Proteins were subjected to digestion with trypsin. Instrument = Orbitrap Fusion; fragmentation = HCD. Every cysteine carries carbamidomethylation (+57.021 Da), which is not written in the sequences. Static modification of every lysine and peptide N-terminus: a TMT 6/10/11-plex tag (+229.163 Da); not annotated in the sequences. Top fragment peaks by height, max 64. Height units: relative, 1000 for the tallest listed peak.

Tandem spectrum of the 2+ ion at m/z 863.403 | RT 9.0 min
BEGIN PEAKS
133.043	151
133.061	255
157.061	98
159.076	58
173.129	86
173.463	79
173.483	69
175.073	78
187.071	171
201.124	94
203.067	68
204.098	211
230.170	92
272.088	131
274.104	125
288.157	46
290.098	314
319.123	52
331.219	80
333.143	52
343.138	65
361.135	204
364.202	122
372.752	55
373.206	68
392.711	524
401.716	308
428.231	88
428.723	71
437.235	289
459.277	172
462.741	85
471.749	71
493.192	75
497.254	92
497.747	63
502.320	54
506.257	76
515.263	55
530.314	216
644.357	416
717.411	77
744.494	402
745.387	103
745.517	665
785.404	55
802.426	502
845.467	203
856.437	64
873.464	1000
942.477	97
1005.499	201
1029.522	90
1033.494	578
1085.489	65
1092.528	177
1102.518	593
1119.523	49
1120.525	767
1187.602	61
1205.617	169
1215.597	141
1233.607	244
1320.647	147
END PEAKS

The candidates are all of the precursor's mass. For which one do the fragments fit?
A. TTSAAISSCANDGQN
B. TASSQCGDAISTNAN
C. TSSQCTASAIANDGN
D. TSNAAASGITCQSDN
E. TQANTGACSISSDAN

E. Matched fragment ions of the b and y series: 2 for A, 3 for B, 2 for C, 2 for D and 14 for E.

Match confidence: 0.99
Peak assignments: immonium C(cam) 133.043, y1 133.061, SS-H2O internal 157.061, TG internal 159.076, SI-CO internal 173.129, SS internal 175.073, y2-NH3 187.071, SI internal 201.124, SD internal 203.067, y2 204.098, whole tag 230.170, SSD-H2O internal 272.088, SDA internal 274.104, SIS internal 288.157, SSD internal 290.098, y3 319.123, b1 331.219, SSDA internal 361.135, b2 459.277, y5 493.192, a3 502.320, b3 530.314, b4 644.357, b6-NH3 785.404, b6 802.426, a7 845.467, b7-NH3 856.437, b7 873.464, a8 1005.499, b8 1033.494, a9 1092.528, b9-H2O 1102.518, b9 1120.525, a10 1205.617, b10-H2O 1215.597, b10 1233.607, b11 1320.647